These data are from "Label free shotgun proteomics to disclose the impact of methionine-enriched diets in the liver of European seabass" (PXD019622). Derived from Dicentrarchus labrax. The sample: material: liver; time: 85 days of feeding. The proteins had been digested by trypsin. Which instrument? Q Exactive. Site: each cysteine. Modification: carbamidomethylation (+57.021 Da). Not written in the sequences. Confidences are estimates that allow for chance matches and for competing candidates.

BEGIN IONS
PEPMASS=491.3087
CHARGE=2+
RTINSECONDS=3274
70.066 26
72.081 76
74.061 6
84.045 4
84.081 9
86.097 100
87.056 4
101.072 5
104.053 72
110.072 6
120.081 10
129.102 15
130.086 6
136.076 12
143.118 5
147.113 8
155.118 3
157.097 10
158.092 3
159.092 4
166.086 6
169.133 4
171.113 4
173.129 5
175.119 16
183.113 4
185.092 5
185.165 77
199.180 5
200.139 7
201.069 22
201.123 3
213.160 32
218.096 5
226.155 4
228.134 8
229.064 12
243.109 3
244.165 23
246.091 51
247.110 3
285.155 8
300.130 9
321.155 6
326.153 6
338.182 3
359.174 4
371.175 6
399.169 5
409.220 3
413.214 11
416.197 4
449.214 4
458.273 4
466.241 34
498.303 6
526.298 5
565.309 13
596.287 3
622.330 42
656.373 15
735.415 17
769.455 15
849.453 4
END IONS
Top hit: VLLGNQLPK (99%)
Formula: C45H80N12O12 | Monoisotopic mass: 980.6019 Da | Backbone bonds with an ion: 4 of 8 | Stretches of unproven order: V1-L2, G4-L7
Fragment ions: {"immonium P": 70.07, "immonium V": 72.08, "immonium Q-NH3": 84.05, "immonium K-NH3": 84.08, "immonium L/I": 86.10, "immonium N": 87.06, "immonium Q": 101.07, "y1-H2O": 129.10, "y1-NH3": 130.09, "int. LG-CO": 143.12, "y1": 147.11, "int. LG": 171.11, "a2": 185.17, "b2": 213.16, "y2-H2O": 226.16, "int. NQ": 243.11, "y2": 244.17, "int. LGN": 285.16, "int. GNQ": 300.13, "int. LGNQ": 413.21, "y6": 656.37, "y7": 769.46}
Looks chimeric with: MNLGVGAYR [z=2] - y1 175.12, b2 246.09, y2 338.18, b3 359.17, y3 409.22, b4 416.20, y4 466.24, y5 565.31, y6 622.33, y7 735.42, y8 849.45